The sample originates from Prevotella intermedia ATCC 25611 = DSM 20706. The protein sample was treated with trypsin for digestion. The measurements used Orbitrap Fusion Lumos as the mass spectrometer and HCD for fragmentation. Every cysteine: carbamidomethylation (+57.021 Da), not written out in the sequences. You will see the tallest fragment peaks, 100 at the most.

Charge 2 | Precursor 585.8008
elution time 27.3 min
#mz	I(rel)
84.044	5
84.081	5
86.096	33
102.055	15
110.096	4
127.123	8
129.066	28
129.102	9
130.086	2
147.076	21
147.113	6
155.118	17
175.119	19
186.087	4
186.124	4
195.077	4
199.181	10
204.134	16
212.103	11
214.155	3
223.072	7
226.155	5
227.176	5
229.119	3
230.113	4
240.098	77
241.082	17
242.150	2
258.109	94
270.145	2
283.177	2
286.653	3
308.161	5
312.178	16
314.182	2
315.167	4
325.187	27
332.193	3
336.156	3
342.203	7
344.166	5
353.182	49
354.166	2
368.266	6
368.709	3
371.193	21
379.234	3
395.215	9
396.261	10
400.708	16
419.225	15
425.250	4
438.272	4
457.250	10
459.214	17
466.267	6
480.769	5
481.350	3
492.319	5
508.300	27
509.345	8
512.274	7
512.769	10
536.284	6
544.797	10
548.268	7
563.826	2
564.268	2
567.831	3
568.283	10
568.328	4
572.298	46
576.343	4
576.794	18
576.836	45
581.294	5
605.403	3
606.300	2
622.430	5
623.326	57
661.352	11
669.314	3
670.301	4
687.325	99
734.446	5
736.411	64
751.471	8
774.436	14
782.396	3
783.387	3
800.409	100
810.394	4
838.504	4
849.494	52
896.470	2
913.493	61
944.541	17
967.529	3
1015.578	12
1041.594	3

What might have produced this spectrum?
EQIIDLM[+15.9949]HR (secure)

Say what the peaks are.
- y6, 800.409
- y5, 687.325
- b2, 258.109
- b2-H2O, 240.098
- y6-CH4SO, 736.411
- y7, 913.493
- y5-CH4SO, 623.326
- y7-CH4SO, 849.494
- b3-H2O, 353.182
- y4, 572.298
- immonium L/I, 86.096
- y4-CH4SO, 508.300
- b3, 371.193
- y1, 175.119
- precursor-H2O²⁺, 576.794
- b2-NH3, 241.082
- y3, 459.214
- y2, 312.178
- y6²⁺, 400.708
- a1, 102.055
- y7²⁺, 457.250
- y8-NH3²⁺, 512.769
- internal II-CO, 199.181
- y3-CH4SO, 395.215
- y8-H2O²⁺, 512.274
- internal IID, 342.203
- b4-H2O, 466.267
- y5²⁺, 344.166
- immonium E-H2O, 84.044
- b5-H2O, 581.294
- internal II, 227.176
- a2, 230.113
- y7-CH4SO²⁺, 425.250
- y5-NH3, 670.301
- y5-H2O, 669.314
- y4²⁺, 286.653
- internal ID, 229.119
- y6-H2O, 782.396
- internal QI-CO, 214.155
- y6-NH3, 783.387
- y6-CH4SO²⁺, 368.709
- y7-NH3, 896.470
- internal QI, 242.150
- b3-NH3, 354.166

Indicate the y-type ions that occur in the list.
y1, y2, y3, y4, y5, y6 and y7.

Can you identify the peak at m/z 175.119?
For m/z 175.119, the assignment is y1: the last residue (R), charge 1+.

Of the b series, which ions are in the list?
b2 and b3.

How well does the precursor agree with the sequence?
The mass error is +0.6 ppm, as the calculated m/z is 585.8004.